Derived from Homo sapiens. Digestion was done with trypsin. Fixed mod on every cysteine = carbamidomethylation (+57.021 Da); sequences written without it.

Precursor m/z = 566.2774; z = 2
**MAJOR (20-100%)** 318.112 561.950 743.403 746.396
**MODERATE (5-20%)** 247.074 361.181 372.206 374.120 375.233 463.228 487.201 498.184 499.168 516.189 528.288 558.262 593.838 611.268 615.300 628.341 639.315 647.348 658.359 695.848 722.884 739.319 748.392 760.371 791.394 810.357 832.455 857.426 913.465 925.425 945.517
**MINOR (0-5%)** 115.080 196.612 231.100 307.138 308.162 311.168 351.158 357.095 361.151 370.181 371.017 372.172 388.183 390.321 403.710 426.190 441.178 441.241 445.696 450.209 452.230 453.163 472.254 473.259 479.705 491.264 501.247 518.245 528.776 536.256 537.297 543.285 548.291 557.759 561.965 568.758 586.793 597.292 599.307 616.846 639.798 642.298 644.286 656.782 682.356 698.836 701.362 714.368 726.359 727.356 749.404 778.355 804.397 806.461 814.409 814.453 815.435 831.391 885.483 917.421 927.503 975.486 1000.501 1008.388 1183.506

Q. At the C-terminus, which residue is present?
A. Arginine, symbol R.

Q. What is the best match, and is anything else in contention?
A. MDAAPGVDLSR [99%]

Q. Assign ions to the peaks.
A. 375.233 (y_3 +LSR); 743.403 (y_7); 372.206 (y_7²⁺); 814.453 (y_8 +A); 885.483 (y_9 +A); 1000.501 (y_10 +D); 247.074 (b_2 +MD); 318.112 (b_3 +A); 642.298 (b_7); 472.254 (y_4-H2O); 628.341 (y_6-H2O); 739.319 (b_8-H2O); 557.759 (precursor-NH3²⁺); 558.262 (precursor-NH3²⁺ 13C)